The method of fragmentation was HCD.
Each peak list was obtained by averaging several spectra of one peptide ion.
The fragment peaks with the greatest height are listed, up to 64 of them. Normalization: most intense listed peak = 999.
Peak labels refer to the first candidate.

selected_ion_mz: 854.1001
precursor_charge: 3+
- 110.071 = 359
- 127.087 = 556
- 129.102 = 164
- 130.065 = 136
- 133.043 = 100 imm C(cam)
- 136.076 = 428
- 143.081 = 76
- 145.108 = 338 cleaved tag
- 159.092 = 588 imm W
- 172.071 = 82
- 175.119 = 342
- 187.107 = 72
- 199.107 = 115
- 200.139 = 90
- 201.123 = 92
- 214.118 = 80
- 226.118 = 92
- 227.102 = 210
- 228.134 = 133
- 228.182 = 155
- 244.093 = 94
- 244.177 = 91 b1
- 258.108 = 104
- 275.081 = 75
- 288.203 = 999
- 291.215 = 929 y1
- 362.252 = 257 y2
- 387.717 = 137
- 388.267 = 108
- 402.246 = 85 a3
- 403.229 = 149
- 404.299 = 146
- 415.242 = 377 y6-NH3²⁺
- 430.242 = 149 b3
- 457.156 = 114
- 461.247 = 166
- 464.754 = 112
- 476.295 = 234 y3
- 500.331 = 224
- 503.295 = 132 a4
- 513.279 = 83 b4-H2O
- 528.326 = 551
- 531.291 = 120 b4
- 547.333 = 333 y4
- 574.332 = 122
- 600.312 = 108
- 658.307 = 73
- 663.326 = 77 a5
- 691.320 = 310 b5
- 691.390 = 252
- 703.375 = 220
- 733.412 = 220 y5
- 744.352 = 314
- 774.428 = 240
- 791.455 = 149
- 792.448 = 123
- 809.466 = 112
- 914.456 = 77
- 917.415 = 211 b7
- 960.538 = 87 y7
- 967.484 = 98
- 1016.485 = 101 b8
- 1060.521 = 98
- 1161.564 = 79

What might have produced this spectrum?
[iTRAQ4plex]-VGETC[Carbamidomethyl]PEVQNGWVNLWANAK[iTRAQ4plex] - confident, 99%

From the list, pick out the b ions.
b1, b3, b4, b5, b7 and b8.

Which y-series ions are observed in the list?
y1, y2, y3, y4, y5 and y7.

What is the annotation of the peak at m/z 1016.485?
You are looking at b8 at m/z 1016.485, which corresponds to the first 8 residues (VGETCPEV), charge 1+.